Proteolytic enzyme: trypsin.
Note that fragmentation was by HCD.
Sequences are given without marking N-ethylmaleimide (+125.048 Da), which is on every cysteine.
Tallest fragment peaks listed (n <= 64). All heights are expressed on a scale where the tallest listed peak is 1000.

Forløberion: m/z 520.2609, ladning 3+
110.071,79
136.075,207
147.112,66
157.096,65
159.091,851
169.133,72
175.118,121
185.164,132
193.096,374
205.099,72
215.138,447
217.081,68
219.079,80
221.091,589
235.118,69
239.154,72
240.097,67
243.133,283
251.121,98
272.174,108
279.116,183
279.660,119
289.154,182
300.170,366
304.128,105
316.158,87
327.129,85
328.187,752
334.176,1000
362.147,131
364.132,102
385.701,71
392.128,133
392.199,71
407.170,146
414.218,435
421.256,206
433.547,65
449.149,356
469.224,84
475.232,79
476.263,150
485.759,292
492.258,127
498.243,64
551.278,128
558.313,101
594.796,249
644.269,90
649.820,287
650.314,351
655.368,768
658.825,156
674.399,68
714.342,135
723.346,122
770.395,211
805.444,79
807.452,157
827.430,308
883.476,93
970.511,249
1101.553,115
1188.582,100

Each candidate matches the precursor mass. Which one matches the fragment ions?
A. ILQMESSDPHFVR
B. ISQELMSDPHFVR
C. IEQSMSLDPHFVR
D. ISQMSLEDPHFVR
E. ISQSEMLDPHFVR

C, that is, IEQSMSLDPHFVR.

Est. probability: 99%
Assignments:
  175.118 y1
  421.256 y3
  558.313 y4
  279.660 y4++
  655.368 y5
  328.187 y5++
  770.395 y6
  385.701 y6++
  883.476 y7
  970.511 y8
  485.759 y8++
  1101.553 y9
  551.278 y9++
  1188.582 y10
  594.796 y10++
  658.825 y11++
  723.346 y12++
  243.133 b2
  649.820 y11-H2O++
  650.314 y11-NH3++
  714.342 y12-H2O++
  215.138 a2
  219.079 internal SM
  235.118 internal PH
  110.071 immonium H